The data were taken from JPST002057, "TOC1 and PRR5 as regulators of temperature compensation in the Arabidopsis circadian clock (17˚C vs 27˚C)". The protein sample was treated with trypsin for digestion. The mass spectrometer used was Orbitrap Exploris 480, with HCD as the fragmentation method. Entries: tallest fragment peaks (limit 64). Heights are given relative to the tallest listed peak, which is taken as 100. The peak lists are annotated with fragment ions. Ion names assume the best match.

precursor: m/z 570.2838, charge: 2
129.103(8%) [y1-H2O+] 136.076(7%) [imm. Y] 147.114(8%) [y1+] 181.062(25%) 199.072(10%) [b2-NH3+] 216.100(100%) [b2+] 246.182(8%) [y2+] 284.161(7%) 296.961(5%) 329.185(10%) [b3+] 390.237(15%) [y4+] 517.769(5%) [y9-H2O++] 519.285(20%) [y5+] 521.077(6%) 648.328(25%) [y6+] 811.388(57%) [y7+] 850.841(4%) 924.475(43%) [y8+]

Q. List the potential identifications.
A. SQIYEEGSVK [99%]

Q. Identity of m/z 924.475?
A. The peak at m/z 924.475 belongs to y8+, i.e. the last 8 residues (IYEEGSVK), charge 1+.

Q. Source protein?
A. Protein MODIFIER OF SNC1 1 (MOS1, Q9SB63), residues 711 to 720.